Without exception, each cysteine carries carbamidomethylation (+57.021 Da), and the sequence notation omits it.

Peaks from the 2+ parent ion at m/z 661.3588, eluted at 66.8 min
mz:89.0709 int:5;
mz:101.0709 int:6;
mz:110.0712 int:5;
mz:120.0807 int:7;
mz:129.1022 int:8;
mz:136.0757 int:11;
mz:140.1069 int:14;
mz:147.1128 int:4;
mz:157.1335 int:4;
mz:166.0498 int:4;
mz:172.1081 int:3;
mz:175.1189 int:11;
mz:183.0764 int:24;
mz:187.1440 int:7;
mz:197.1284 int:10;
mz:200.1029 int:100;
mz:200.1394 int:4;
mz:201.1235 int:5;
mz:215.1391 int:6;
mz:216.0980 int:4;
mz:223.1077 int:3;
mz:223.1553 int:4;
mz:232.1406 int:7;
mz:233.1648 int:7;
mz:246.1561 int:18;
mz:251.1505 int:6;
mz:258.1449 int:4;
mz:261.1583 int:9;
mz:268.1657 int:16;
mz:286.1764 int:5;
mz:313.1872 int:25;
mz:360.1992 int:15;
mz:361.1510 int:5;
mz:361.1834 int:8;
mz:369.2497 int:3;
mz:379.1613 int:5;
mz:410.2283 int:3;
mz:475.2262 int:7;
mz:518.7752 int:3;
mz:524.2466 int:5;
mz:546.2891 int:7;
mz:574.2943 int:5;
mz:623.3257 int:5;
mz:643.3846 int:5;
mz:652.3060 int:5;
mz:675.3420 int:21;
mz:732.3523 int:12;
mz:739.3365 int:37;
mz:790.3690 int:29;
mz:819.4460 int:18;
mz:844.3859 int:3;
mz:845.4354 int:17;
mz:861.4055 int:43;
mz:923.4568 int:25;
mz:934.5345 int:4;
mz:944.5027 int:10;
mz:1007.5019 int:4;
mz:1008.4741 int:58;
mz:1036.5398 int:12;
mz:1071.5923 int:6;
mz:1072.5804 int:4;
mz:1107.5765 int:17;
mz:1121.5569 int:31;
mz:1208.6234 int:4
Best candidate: ITALK[Propionyl]SQYEGR
Confidence in the match: fairly confident, 90%
Calculated monoisotopic mass: 1320.7038 Da; Error: -0.5 ppm; Intensity explained: 28%; Bonds covered: 10 of 10; Protein match: Nucleoprotein TPR (TPR, P12270); Position in protein: 1599-1609; Taxon: Homo sapiens; Residues whose order the peaks leave open: none
Explained peaks: imm(Q) = 101.0709; imm(Y) = 136.0757; y1 = 175.1189; a2 = 187.1440; b2-H2O = 197.1284; b2 = 215.1391; y2 = 232.1406; b3-H2O = 268.1657; b3 = 286.1764; internal SQY-H2O = 361.1510; y3 = 361.1834; internal ALK[Propionyl] = 369.2497; internal SQY = 379.1613; y8++ = 518.7752; y4 = 524.2466; y5 = 652.3060; y6 = 739.3365; y7 = 923.4568; b8-NH3 = 944.5027; y8 = 1036.5398; y9 = 1107.5765; y10 = 1208.6234

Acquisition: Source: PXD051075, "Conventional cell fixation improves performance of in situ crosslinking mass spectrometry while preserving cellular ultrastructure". The study covers Escherichia coli and Homo sapiens. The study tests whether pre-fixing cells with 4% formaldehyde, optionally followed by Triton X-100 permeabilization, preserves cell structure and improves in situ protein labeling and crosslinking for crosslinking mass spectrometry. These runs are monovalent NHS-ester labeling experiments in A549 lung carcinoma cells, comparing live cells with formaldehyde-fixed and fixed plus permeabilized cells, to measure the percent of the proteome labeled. Sample conditions: strain: A549; material: cells; treatment: 4% formaldehyde fixation; dose: 1 mM labeling reagent; time: 30 min labeling; medium: Ham's F-12K with 10% FBS. The digest was prepared with trypsin. Note that the data were acquired on Orbitrap Eclipse with HCD fragmentation.